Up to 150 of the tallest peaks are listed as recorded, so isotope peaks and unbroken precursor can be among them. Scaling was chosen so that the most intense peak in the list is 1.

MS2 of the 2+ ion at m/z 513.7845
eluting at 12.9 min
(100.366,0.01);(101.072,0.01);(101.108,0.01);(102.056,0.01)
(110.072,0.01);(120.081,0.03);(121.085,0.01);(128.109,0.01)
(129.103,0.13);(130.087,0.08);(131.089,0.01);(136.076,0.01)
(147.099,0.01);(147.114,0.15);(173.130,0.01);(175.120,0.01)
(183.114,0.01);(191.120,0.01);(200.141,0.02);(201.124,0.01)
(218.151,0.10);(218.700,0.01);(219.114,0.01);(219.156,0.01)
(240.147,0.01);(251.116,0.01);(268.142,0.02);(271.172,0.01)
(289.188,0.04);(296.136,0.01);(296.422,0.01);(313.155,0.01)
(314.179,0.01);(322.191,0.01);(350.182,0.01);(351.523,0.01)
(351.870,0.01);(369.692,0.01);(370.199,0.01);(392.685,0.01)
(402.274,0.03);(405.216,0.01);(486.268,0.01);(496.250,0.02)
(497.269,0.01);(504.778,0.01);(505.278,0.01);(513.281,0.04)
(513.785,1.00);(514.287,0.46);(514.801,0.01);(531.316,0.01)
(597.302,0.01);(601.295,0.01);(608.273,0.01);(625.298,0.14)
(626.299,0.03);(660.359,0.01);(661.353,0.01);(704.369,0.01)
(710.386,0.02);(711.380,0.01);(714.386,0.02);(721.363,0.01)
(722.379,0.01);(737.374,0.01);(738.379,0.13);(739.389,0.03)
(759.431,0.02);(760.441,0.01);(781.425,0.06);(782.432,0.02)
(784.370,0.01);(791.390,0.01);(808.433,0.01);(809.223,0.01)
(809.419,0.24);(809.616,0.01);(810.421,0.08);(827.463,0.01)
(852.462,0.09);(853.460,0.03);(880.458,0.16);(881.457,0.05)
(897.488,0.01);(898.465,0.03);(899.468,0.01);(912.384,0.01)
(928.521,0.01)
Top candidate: (-17.03)-QRVEELAAK (firm)
Modified residues: cyclisation to pyroglutamate on the N-terminus
Elemental formula: C44H75N13O15
Monoisotopic mass: 1025.5506 Da
Precursor error: +3.8 ppm
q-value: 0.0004
Protein match: NADH-quinone oxidoreductase (DEACI_0889, A0A8S0WHH3)
Residues the ladder does not order: Q1-R2
Fragment assignments: 101.07 = immonium Q, 101.11 = immonium K, 102.06 = immonium E, 129.10 = y1-H2O, 130.09 = y1-NH3, 131.09 = y1-NH3 isotope, 147.11 = y1, 200.14 = y2-H2O, 201.12 = y2-NH3, 218.15 = y2, 219.16 = y2 isotope, 240.15 = a2, 251.12 = b2-NH3, 268.14 = b2, 289.19 = y3, 313.16 = b5 2+, 350.18 = b3-NH3, 369.69 = b6 2+, 402.27 = y4, 405.22 = b7 2+, 496.25 = b4, 504.78 = precursor-H2O 2+, 505.28 = precursor-H2O 2+ isotope, 513.79 = precursor 2+, 514.29 = precursor 2+ isotope, 531.32 = y5, 597.30 = a5, 608.27 = b5-NH3, 625.30 = b5, 626.30 = b5 isotope, 660.36 = y6, 710.39 = a6, 721.36 = b6-NH3, 738.38 = b6, 739.39 = b6 isotope, 759.43 = y7, 781.43 = a7, 782.43 = a7 isotope, 809.42 = b7, 810.42 = b7 isotope, 852.46 = a8, 853.46 = a8 isotope, 880.46 = b8, 881.46 = b8 isotope

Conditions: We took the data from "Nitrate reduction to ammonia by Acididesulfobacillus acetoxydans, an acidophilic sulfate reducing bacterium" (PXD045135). Species: Acididesulfobacillus acetoxydans. Conditions of this sample: strain: DSM 29876; material: cells; medium: anoxic basal medium with glycerol and yeast extract; time: mid-exponential phase; treatment: sulfate as electron acceptor (20 mM sulfate). Proteolysis was carried out with trypsin. These are HCD spectra acquired on Orbitrap Exploris 480.